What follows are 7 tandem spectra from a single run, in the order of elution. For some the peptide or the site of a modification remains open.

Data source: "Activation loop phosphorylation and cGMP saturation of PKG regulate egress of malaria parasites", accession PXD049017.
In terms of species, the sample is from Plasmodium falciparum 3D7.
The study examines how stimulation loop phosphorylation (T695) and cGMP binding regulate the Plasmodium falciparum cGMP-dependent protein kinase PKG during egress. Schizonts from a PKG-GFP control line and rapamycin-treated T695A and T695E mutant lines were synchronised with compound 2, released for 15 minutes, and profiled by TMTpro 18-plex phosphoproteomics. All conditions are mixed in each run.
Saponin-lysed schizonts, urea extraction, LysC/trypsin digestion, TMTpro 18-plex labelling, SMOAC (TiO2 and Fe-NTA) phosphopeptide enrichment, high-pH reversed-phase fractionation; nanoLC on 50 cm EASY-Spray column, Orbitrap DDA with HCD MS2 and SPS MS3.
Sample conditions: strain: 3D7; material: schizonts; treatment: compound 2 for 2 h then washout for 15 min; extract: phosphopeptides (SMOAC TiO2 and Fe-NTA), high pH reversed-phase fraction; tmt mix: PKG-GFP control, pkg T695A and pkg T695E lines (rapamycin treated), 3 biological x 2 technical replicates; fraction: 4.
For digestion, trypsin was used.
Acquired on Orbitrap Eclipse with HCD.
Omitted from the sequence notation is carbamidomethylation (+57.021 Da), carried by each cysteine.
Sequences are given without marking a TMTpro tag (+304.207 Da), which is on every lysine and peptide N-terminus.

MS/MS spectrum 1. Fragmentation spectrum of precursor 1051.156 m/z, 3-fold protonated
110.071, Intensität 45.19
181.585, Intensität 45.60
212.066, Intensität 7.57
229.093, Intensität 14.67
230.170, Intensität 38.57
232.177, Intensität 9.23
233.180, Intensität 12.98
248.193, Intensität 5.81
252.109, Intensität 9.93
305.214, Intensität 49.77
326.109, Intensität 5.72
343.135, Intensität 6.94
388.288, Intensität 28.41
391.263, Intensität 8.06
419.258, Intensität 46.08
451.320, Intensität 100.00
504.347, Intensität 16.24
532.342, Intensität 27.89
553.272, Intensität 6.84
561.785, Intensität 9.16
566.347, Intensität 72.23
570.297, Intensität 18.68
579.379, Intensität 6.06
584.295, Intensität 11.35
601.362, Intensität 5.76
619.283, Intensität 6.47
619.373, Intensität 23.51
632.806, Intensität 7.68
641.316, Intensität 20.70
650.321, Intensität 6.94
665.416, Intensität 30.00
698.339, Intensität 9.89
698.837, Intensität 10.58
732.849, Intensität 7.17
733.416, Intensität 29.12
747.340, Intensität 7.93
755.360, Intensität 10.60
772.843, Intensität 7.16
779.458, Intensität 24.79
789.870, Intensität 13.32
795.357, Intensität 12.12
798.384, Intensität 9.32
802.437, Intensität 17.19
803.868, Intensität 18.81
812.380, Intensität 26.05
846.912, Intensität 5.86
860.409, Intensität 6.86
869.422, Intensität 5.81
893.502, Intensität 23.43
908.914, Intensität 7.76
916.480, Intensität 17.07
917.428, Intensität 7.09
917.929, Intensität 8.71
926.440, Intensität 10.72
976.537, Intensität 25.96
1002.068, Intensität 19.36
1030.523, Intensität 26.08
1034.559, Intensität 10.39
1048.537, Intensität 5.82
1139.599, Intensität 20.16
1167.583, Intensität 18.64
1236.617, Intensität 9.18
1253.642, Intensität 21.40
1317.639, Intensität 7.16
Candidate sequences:
1) NLSNS(ph)NNHNNNNINYM(ox)NNVDK (confidence 0.99)
Intensity explained: 68%
Backbone bonds with an ion: 10 of 20
Protein: Uncharacterized protein (PF3D7_1014900, Q8IJP6)
Organism: Plasmodium falciparum
Peaks accounted for:
110.071 immonium H
229.093 int. NN
252.109 int. NH
305.214 intact tag
343.135 int. NNN
391.263 a1
419.258 b1
451.320 y1
504.347 a2
532.342 b2
566.347 y2
584.295 b8-H3PO4++
601.362 b3-H2O
619.373 b3
641.316 b9-H3PO4++
650.321 y8-H2O++
665.416 y3
698.339 b10-H3PO4++
698.837 b10-H3PO4++ isotope
733.416 b4
755.360 b11-H3PO4++
779.458 y4
802.437 b5-H3PO4
812.380 b12-H3PO4++
893.502 y5
908.914 b13-H2O++
916.480 b6-H3PO4
976.537 y6-CH4SO
1030.523 b7-H3PO4
1139.599 y7-CH4SO
1167.583 b8-H3PO4
1253.642 y8-CH4SO
1317.639 y8

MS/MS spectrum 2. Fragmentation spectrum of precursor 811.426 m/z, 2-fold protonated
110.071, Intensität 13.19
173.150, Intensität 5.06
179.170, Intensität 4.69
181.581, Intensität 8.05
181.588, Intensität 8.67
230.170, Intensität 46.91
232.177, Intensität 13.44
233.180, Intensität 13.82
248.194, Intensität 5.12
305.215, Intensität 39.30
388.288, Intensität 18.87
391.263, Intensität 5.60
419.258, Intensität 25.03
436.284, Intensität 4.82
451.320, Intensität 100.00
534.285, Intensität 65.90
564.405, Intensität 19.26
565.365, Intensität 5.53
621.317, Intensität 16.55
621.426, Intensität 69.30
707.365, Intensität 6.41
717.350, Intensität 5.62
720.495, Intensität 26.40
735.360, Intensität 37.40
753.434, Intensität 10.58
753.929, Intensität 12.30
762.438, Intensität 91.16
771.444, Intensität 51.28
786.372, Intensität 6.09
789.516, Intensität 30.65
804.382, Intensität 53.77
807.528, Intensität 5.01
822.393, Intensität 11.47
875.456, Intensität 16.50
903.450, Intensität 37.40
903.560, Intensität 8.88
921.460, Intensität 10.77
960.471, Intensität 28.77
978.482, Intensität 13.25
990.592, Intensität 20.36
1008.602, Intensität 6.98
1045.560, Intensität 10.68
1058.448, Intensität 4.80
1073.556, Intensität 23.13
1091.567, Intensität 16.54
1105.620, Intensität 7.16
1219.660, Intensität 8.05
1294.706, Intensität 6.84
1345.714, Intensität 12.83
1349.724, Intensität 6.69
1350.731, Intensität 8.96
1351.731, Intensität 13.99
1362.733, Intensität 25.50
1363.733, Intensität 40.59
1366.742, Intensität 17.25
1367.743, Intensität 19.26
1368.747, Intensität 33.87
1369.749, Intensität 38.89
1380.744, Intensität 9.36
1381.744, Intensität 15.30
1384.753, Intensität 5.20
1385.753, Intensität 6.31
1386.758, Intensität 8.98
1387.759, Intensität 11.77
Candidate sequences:
1) NDSNS(ph)VGIK (confidence 0.99)
Intensity explained: 54%
Backbone bonds with an ion: 8 of 8
Protein: Nucleoside transporter 2 (PF3D7_0824400, Q8IB78)
Organism: Plasmodium falciparum
Peaks accounted for:
305.215 intact tag
391.263 a1
419.258 b1
451.320 y1
534.285 b2
564.405 y2
621.317 b3
621.426 y3
707.365 a4
717.350 b4-H2O
720.495 y4
735.360 b4
762.438 precursor-H3PO4++
789.516 y5-H3PO4
804.382 b5-H3PO4
903.450 b6-H3PO4
903.560 y6-H3PO4
960.471 b7-H3PO4
990.592 y7-H3PO4
1058.448 b7
1073.556 b8-H3PO4
1105.620 y8-H3PO4

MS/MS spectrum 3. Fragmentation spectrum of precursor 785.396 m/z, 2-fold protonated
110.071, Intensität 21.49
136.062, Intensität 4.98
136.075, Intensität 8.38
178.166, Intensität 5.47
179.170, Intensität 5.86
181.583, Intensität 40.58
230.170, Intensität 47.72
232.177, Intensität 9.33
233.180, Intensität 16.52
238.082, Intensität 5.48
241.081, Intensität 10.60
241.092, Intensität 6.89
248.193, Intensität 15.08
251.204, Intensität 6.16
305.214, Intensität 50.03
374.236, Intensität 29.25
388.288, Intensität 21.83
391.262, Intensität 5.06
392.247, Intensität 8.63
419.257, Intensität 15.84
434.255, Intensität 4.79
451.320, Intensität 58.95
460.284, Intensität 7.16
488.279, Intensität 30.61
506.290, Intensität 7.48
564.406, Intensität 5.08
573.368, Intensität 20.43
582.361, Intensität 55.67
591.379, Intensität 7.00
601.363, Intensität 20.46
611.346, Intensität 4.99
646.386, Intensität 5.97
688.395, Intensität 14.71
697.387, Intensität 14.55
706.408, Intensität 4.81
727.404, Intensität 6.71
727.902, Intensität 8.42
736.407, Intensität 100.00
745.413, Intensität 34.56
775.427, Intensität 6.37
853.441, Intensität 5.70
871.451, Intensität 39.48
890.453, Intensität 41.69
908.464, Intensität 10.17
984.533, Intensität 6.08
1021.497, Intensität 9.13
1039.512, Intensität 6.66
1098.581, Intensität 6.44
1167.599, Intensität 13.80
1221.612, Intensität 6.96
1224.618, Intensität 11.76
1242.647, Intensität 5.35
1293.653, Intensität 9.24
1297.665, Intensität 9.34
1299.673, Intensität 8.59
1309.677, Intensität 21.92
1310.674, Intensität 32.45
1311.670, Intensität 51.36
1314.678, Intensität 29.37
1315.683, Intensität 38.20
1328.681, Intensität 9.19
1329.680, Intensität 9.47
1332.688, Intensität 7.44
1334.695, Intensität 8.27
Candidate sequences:
1) S(ph)NISSDMK (confidence 0.99)
Intensity explained: 40%
Backbone bonds with an ion: 6 of 7
Protein: GYF domain-containing protein (PF3D7_0604500, C6KSP3)
Organism: Plasmodium falciparum
Peaks accounted for:
305.214 intact tag
451.320 y1
488.279 b2-H3PO4
582.361 y2
601.363 b3-H3PO4
688.395 b4-H3PO4
697.387 y3
736.407 precursor-H3PO4++
775.427 b5-H3PO4
853.441 y5-H2O
871.451 y5
890.453 b6-H3PO4
984.533 y6
1021.497 b7-H3PO4
1098.581 y7

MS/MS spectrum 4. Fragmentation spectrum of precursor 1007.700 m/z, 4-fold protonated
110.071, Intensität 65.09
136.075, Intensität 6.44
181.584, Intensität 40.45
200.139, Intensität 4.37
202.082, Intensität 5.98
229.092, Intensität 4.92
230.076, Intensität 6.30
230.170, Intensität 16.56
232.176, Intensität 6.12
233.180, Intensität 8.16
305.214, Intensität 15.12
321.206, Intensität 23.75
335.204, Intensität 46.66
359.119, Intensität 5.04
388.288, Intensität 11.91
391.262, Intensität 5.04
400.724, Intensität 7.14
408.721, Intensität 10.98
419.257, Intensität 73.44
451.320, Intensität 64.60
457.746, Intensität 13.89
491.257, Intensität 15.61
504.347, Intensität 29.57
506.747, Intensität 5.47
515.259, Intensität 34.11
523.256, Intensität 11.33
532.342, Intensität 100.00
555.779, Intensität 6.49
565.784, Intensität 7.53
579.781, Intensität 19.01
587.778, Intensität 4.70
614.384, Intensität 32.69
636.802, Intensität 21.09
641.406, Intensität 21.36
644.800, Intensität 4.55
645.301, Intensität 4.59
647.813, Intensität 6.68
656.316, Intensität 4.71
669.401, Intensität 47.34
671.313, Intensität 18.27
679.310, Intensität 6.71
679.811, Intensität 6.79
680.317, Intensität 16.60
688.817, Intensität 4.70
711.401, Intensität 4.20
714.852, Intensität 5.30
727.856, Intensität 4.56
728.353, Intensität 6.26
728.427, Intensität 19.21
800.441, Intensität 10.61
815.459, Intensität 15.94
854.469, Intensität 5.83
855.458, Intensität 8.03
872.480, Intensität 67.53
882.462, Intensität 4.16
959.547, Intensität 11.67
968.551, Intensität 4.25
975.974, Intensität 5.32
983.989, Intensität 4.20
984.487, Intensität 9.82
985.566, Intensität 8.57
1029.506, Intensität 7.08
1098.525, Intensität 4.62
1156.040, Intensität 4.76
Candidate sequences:
1) NIHMNDENSLM(ox)DNDGERNNS(ph)NNNIGSNYK (confidence 0.80)
2) NIHMNDENS(ph)LM(ox)DNDGERNNSNNNIGSNYK (confidence 0.15)
Too few site-determining ions to place the modification firmly.
Protein: Ankyrin-repeat protein, putative (PF3D7_0627100, C6KTA7)
Organism: Plasmodium falciparum
Peaks accounted for, assuming the first:
110.071 immonium H
136.075 immonium Y
202.082 int. NS
229.092 int. NN
230.076 int. ND
305.214 intact tag
335.204 b3++
359.119 int. NDE
391.262 a1
400.724 b4++
419.257 b1
451.320 y1
457.746 b5++
504.347 a2
506.747 b6-NH3++
515.259 b6++
532.342 b2
579.781 b7++
614.384 y2
636.802 b8++
641.406 a3
669.401 b3
671.313 b9-H2O++
680.317 b9++
711.401 y3-NH3
727.856 b10-H2O++
728.353 b10-NH3++
728.427 y3
800.441 b4
815.459 y4
854.469 y5-H2O
855.458 y5-NH3
872.480 y5
983.989 y15-H3PO4++
985.566 y6
1029.506 b6
1098.525 y17-H3PO4++
1156.040 y18-H3PO4++

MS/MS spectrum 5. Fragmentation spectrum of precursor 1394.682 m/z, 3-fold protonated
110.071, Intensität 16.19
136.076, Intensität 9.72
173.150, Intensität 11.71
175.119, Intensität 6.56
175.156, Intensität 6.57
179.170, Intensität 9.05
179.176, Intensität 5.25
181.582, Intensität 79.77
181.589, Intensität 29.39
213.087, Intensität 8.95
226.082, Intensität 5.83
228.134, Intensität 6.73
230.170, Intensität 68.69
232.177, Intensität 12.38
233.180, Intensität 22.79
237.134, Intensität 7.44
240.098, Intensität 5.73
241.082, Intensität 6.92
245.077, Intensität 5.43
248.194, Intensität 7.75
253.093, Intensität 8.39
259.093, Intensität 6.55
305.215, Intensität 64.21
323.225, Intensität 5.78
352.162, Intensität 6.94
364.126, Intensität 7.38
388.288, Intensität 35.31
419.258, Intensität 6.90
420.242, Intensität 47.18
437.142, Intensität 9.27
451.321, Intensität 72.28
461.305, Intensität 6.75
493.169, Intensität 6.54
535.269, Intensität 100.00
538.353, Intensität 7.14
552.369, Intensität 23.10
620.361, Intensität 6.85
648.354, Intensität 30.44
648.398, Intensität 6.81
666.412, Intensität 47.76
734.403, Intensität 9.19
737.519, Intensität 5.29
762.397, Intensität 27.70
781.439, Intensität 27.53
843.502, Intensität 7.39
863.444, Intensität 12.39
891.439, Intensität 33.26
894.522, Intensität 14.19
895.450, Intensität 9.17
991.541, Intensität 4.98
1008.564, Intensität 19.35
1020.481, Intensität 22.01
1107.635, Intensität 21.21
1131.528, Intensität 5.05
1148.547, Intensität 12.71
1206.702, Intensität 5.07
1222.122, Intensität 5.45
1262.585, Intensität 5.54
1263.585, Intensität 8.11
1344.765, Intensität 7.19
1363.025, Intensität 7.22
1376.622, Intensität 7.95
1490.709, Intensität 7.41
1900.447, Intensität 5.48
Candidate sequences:
1) DDINEEQNNIDEIYKS(ph)DDHVVNLDNTK (confidence 0.85)
2) DDINEEQNNIDEIY(ph)KSDDHVVNLDNTK (confidence 0.10)
Too few site-determining ions to place the modification firmly.
Intensity explained: 62%
Backbone bonds with an ion: 17 of 26
Protein: Myosin E, putative (PF3D7_0613900, C6KSY1)
Organism: Plasmodium falciparum
Peaks accounted for, assuming the first:
110.071 immonium H
136.076 immonium Y
228.134 int. IN
237.134 int. HV
241.082 int. EE-H2O
245.077 int. DE
253.093 int. DH
259.093 int. EE
305.215 intact tag
352.162 int. DHV
420.242 b1
451.321 y1
535.269 b2
552.369 y2
620.361 a3
648.354 b3
648.398 y3-H2O
666.412 y3
734.403 a4
762.397 b4
781.439 y4
863.444 a5
891.439 b5
894.522 y5
991.541 y6-NH3
1008.564 y6
1020.481 b6
1107.635 y7
1148.547 b7
1206.702 y8
1262.585 b8
1263.585 b8 isotope
1376.622 b9

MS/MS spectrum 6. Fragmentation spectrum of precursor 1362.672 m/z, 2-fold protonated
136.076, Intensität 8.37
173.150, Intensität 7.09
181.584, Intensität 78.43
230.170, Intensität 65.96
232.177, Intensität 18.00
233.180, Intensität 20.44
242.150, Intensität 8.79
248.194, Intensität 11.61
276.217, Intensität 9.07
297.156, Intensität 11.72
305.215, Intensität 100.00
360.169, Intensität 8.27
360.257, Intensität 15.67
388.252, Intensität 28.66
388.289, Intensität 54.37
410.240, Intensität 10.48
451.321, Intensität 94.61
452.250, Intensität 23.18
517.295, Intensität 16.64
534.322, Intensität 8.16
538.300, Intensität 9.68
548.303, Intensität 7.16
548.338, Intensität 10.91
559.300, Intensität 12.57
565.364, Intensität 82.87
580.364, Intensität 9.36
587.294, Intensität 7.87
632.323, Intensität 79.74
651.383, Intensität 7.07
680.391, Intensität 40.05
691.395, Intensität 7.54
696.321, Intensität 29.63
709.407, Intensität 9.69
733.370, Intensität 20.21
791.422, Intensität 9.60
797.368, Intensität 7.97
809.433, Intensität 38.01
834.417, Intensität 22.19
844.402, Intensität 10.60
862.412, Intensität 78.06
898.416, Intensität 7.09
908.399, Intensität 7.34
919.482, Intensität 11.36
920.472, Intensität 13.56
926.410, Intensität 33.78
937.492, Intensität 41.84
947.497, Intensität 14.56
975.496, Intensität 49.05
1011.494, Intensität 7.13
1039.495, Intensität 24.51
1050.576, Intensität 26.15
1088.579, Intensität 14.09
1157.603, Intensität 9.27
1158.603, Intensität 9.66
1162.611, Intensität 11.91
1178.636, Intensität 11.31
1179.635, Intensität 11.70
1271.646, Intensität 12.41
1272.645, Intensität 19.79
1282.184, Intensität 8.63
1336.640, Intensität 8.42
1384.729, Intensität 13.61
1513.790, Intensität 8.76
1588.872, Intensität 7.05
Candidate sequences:
1) M(ox)EDTELLS(ph)NIQIQEDNK (confidence 0.99)
Intensity explained: 62%
Backbone bonds with an ion: 12 of 16
Protein: Coatomer subunit beta' (PF3D7_0905900, Q8I390)
Organism: Plasmodium falciparum
Peaks accounted for:
305.215 intact tag
451.321 y1
452.250 b1
517.295 b2-CH4SO
548.338 y2-NH3
565.364 y2
632.323 b3-CH4SO
680.391 y3
696.321 b3
733.370 b4-CH4SO
791.422 y4-H2O
797.368 b4
809.433 y4
834.417 y11-H2O++
862.412 b5-CH4SO
898.416 a5
908.399 b5-H2O
919.482 y5-H2O
920.472 y5-NH3
926.410 b5
937.492 y5
975.496 b6-CH4SO
1011.494 a6
1039.495 b6
1050.576 y6
1088.579 b7-CH4SO
1178.636 y7
1179.635 y7 isotope

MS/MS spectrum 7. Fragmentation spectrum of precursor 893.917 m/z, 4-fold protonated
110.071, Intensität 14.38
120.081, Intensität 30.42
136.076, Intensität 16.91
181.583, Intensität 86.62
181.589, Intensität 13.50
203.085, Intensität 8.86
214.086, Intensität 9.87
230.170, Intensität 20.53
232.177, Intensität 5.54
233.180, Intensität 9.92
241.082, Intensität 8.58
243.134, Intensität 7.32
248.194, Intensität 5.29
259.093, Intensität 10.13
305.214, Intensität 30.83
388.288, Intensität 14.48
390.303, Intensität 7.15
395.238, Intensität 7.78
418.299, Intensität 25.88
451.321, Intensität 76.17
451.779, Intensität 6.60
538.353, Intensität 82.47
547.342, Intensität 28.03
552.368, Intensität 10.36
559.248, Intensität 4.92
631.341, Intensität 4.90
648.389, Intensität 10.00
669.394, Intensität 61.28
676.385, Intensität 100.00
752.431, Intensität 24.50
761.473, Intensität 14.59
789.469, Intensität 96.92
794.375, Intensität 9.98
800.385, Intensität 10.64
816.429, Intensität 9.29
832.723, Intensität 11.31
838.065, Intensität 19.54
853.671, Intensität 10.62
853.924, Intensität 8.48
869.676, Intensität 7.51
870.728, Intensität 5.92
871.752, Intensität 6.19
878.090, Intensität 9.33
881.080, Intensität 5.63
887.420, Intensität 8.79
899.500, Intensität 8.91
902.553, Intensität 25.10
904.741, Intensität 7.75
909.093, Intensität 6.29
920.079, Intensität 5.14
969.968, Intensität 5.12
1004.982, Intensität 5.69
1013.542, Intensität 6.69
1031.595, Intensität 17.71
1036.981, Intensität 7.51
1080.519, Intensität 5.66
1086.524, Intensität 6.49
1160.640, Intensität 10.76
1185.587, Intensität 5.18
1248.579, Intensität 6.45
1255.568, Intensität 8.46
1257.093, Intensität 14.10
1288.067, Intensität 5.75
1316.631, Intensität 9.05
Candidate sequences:
1) LEEIIEENES(ph)HTERTEGDNFM(ox)MSK (confidence 0.55)
2) LEEIIEENESHT(ph)ERTEGDNFM(ox)MSK (confidence 0.20)
3) LEEIIEENESHTERT(ph)EGDNFM(ox)MSK (confidence 0.20)
Too few site-determining ions to place the modification firmly.
Protein: Uncharacterized protein (PF3D7_1227700, Q8I5E1)
Organism: Plasmodium falciparum
Peaks accounted for, assuming the first:
110.071 immonium H
120.081 immonium F
241.082 int. EE-H2O
243.134 int. EI
259.093 int. EE
305.214 intact tag
390.303 a1
418.299 b1
451.321 y1
538.353 y2
547.342 b2
648.389 a3
669.394 y3
676.385 b3
752.431 y4-CH4SO
761.473 a4
789.469 b4
794.375 b17+++
816.429 y4
870.728 b19+++
899.500 y5-CH4SO
902.553 b5
1013.542 y6-CH4SO
1031.595 b6
1160.640 b7
1185.587 y8-CH4SO